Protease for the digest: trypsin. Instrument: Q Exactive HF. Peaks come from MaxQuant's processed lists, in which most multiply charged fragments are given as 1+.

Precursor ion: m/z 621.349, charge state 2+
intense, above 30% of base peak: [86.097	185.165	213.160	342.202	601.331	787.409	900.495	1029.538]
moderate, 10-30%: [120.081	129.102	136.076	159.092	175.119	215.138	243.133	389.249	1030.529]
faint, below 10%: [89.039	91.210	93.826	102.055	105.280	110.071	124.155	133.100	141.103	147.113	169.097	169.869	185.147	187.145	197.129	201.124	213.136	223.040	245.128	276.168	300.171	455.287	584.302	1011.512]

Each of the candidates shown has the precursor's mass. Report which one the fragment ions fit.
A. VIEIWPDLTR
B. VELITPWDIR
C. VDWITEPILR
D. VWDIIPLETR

The answer is VIEIWPDLTR, option A.

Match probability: 99%
Fragment assignments:
175.119 y1+
276.168 y2+
389.249 y3+
601.331 y5+
787.409 y6+
900.495 y7+
1029.538 y8+
213.160 b2+
342.202 b3+
455.287 b4+
584.302 y5-NH3+
185.165 a2+
187.145 int(LT-CO)
197.129 int(LT-H2O)
215.138 int(LT)
243.133 int(IE)
300.171 int(IW)
86.097 imm L/I
102.055 imm E
159.092 imm W